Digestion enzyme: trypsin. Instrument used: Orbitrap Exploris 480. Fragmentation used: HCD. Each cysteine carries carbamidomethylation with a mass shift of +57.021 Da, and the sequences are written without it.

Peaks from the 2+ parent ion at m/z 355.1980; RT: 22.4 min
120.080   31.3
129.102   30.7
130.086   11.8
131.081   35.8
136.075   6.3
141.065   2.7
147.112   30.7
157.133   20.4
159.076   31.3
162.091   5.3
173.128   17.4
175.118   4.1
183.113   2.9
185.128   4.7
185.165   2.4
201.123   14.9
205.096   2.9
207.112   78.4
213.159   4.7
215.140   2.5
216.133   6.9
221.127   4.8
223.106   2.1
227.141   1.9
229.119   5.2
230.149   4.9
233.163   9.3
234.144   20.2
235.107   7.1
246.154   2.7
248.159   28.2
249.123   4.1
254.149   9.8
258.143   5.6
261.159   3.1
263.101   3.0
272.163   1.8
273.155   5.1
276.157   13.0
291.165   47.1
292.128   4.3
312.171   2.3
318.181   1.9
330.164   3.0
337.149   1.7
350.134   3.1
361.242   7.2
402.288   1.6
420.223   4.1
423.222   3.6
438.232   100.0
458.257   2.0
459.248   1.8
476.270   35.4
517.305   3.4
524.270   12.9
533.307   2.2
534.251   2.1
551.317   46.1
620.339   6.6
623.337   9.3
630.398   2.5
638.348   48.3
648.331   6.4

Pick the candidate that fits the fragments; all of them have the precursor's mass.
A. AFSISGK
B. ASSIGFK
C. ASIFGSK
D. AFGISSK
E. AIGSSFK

C - ASIFGSK.

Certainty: high, 99%
Ions assigned: y1 147.112; y2 234.144; y3 291.165; y4 438.232; y5 551.317; y6 638.348; b2 159.076; b3 272.163; y1-H2O 129.102; y1-NH3 130.086; y2-H2O 216.133; y3-H2O 273.155; y4-H2O 420.223; y5-H2O 533.307; y6-H2O 620.339; b2-H2O 141.065; b3-H2O 254.149; a2 131.081; int(SI-CO) 173.128; int(SI-H2O) 183.113; int(SI) 201.123; int(FG) 205.096; int(IF-CO) 233.163; int(IF) 261.159; int(FGS) 292.128; int(IFG) 318.181; immonium F 120.080